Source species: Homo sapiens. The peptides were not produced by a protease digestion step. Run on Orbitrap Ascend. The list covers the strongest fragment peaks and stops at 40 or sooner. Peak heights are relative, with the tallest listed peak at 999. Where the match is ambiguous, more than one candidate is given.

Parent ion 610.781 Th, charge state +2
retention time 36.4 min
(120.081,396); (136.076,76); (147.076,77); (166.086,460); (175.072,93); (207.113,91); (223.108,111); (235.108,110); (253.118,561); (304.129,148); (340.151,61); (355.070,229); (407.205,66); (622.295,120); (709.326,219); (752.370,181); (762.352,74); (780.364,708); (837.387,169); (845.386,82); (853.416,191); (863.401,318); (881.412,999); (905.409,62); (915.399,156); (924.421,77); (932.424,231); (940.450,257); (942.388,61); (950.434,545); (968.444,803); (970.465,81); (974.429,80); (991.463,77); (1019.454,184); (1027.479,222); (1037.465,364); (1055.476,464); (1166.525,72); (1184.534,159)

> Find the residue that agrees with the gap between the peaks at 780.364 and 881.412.
The observed gap, 101.048, agrees with the residue mass of threonine (T), 101.048.

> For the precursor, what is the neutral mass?
1219.547 Da, i.e. (m/z − 1.00728) × 2.

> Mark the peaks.
120.08 [imm. F], 136.08 [imm. Y], 147.08 [internal-SS-CO], 166.09 [y(1)], 175.07 [internal-SS], 223.11 [a(2)], 235.11 [y(2)-H2O], 253.12 [y(2)], 340.15 [y(3)], 407.21 [b(3)], 622.30 [b(5)], 709.33 [b(6)], 752.37 [a(7)], 762.35 [b(7)-H2O], 780.36 [b(7)], 853.42 [a(8)], 863.40 [b(8)-H2O], 881.41 [b(8)], 940.45 [a(9)], 950.43 [b(9)-H2O], 968.44 [b(9)], 970.47 [y(9)], 1027.48 [a(10)], 1037.47 [b(10)-H2O], 1055.48 [b(10)]

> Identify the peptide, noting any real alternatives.
SYRQSSATSSF [confident, 99%]

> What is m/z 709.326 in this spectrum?
The m/z 709.326 peak is b(6), meaning the first 6 residues (SYRQSS), charge 1+.

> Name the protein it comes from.
Keratin, type I cytoskeletal 19 (KRT19, P08727), residues 5 to 15.